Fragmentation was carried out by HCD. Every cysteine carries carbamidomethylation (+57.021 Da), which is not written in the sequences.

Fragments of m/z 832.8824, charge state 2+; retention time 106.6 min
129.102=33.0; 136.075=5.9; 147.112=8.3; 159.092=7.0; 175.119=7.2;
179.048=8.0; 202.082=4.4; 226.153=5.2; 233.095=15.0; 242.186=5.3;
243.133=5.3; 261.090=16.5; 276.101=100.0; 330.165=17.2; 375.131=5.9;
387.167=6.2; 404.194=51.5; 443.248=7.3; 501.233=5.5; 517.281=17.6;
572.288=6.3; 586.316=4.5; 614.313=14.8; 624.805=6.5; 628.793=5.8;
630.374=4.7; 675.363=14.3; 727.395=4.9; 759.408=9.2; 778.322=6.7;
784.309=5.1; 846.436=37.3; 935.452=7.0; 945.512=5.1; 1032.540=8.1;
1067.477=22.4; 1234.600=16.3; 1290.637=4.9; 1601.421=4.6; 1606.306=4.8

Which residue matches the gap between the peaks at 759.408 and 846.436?
The residue mass of serine (S) is 87.032, which matches the gap of 87.028.

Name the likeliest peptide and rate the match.
MENSGNSVSEIIKPC
Estimated probability: 99%

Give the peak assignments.
y1 +C (179.048); y2 +P (276.101); y3 +K (404.194); y4 +I (517.281); y5 +I (630.374); y6 +E (759.408); y7 +S (846.436); y8 +V (945.512); y9 +S (1032.540); y12 +SGN (1290.637); b2 +ME (261.090); b3 +N (375.131); y3-NH3 (387.167); a2 (233.095); int NS (202.082); int KP (226.153); int IK (242.186); int EI (243.133); int SEI (330.165); int SEII (443.248)

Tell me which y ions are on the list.
y1, y2, y3, y4, y5, y6, y7, y8, y9 and y12.

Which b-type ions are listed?
b2 and b3.